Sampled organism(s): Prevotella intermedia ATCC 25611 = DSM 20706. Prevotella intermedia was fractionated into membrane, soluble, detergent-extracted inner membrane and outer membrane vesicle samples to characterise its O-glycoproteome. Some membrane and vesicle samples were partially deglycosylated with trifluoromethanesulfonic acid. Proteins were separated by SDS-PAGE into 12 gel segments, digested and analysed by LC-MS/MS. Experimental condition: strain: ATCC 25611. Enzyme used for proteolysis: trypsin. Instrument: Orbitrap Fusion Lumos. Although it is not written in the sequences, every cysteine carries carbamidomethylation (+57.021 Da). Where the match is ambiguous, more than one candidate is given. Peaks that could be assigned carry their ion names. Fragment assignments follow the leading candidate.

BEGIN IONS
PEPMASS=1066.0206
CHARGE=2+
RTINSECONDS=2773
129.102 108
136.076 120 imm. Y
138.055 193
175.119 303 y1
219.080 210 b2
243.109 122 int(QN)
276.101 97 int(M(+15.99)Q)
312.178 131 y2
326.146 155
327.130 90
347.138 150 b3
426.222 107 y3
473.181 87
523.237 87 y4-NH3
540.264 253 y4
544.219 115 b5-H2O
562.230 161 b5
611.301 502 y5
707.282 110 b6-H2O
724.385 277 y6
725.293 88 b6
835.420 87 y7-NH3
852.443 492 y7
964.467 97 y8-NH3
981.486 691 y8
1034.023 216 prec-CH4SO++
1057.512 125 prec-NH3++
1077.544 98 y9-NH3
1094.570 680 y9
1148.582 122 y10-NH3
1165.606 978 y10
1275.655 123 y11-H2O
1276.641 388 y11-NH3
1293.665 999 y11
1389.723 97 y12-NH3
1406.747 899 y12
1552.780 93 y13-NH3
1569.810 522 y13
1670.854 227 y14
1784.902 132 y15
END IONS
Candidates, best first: {"AM(+15.99)QNTYLQALEQLANNHR": "99%"}
Modifications: oxidation on M2 | Theoretical neutral mass: 2130.0276 Da | Share of listed intensity explained: 94% | Backbone bonds with an ion: 16 of 17 | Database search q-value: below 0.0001 | Measured neutral mass: 2130.027 Da | Residues whose order the peaks leave open: A1-M2